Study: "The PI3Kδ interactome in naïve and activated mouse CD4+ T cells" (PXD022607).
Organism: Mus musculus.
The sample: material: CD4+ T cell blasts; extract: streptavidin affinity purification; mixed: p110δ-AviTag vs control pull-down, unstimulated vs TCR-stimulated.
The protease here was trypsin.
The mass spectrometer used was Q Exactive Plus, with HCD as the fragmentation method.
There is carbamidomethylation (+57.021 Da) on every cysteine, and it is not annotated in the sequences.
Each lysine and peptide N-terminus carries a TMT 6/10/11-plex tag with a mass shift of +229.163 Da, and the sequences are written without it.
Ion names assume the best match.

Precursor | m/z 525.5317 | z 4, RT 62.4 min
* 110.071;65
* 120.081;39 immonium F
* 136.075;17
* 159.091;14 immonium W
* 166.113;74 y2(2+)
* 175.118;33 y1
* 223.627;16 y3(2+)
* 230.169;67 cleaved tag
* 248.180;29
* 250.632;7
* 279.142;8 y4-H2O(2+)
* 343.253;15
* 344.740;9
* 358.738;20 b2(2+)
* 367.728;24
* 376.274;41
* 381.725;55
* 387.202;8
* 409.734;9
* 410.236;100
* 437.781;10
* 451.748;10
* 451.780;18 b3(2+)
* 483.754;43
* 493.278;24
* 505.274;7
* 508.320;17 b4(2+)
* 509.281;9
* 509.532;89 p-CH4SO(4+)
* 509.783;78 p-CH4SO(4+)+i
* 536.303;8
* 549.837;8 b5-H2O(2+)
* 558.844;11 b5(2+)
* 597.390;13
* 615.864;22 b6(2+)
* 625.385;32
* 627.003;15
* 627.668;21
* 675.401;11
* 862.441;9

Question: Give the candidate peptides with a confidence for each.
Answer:
1. KEWLTNFM[Oxidation]EDRR | almost certain

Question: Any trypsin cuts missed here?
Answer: missed=2; after K1 and R11.

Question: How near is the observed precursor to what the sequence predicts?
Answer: Error -2.8 ppm vs. calculated m/z 525.5332.